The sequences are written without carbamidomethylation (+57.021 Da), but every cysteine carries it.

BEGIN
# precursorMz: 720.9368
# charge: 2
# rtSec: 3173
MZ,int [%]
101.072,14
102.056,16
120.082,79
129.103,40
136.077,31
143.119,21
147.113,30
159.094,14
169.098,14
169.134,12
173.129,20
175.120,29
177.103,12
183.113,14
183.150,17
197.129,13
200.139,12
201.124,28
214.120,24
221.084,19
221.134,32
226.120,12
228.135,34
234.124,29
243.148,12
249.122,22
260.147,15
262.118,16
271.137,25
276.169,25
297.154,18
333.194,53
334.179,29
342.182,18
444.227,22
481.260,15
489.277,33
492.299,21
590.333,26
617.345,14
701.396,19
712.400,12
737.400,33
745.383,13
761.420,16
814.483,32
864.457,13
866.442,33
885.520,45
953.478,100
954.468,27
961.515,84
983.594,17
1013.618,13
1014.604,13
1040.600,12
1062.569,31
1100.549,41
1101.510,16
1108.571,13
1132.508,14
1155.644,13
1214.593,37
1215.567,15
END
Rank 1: SLLNKAIEAALAAR
Assignment confidence: probable
Mods: none; Theoretical neutral mass: 1439.8460 Da; Bond coverage: 6 of 13; Protein match: Delta-1-pyrroline-5-carboxylate dehydrogenase, mitochondrial (ALDH4A1, P30038); Location: 100-113; Taxon: Homo sapiens
Peak annotations: 102.06 immonium E | 173.13 a2 | 175.12 y1 | 183.11 b2-H2O | 201.12 b2 | 701.40 y7 | 814.48 y8 | 885.52 y9 | 1013.62 y10
Probably co-isolated: AGVNFSEFTGVWK/2 at m/z 721.37, with 147.11 y1 | 228.14 b3 | 333.19 y2 | 342.18 b4 | 590.33 y5 | 737.40 y6 | 866.44 y7 | 953.48 y8 | 1100.55 y9 | 1214.59 y10

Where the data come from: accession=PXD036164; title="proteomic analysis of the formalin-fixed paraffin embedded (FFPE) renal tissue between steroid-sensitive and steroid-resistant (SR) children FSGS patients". Source organism: Homo sapiens. The sample: material: kidney biopsy, formalin-fixed paraffin-embedded; clinical group: focal segmental glomerulosclerosis (children). The enzyme used for digestion was trypsin. Spectra were recorded on Q Exactive HF using HCD fragmentation.